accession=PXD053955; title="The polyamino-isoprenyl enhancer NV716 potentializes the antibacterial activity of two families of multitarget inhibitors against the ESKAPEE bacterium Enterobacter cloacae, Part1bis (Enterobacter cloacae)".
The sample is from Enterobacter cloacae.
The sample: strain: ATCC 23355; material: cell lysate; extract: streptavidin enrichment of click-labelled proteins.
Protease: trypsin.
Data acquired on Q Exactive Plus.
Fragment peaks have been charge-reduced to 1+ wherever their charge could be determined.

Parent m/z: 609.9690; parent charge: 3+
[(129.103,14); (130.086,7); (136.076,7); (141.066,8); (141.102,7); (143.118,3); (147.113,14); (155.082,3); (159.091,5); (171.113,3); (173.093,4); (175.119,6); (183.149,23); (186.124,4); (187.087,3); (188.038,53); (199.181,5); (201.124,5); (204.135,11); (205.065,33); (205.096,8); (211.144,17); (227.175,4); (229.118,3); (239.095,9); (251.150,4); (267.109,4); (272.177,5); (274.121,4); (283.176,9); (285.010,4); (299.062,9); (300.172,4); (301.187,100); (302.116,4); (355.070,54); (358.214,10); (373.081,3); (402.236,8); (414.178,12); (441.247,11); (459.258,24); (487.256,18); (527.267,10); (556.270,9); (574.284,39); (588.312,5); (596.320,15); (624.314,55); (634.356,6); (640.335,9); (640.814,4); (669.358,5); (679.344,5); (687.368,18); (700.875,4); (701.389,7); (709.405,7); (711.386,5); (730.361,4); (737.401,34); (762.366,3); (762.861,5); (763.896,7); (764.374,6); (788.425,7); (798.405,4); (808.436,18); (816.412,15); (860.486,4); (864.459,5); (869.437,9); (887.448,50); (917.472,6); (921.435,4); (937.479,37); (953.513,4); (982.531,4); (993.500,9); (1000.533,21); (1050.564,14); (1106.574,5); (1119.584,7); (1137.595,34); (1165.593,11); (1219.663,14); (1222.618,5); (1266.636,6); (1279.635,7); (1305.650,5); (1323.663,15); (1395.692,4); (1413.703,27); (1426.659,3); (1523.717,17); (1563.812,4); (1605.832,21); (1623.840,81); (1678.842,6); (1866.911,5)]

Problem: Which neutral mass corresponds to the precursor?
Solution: It comes to 1826.885 Da, via (m/z − 1.00728) × 3.

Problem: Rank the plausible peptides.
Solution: GM(ox)PLFEHIAELN(deam)GTPGK (confidence 99%)

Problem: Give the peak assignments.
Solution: 147.113 y1 | 204.135 y2 | 301.187 y3 | 402.236 y4 | 459.258 y5 | 574.284 y6 | 687.368 y7 | 816.412 y8 | 887.448 y9 | 1000.533 y10 | 1137.595 y11 | 1266.636 y12 | 1413.703 y13 | 763.896 y14²⁺ | 1623.840 y15 | 205.065 b2 | 302.116 b3 | 1426.659 b13 | 129.103 y1-H2O | 130.086 y1-NH3 | 186.124 y2-H2O | 283.176 y3-H2O | 441.247 y5-H2O | 556.270 y6-H2O | 669.358 y7-H2O | 798.405 y8-H2O | 869.437 y9-H2O | 982.531 y10-H2O | 1119.584 y11-H2O | 1395.692 y13-H2O | 1605.832 y15-H2O | 141.066 b2-CH4SO | 764.374 b7-CH4SO | 1305.650 b12-CH4SO | 274.121 a3 | 155.082 internal PG | 183.149 internal PL-CO | 201.124 internal LN(deam)-CO | 211.144 internal PL | 229.118 internal LN(deam) | 251.150 internal HI | 267.109 internal EH | 358.214 internal PLF | 414.178 internal FEH | 487.256 internal PLFE | 527.267 internal LFEH | 624.314 internal PLFEH | 737.401 internal PLFEHI

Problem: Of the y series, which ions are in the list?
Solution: y1, y2, y3, y4, y5, y6, y7, y8, y9, y10, y11, y12, y13, y14 and y15.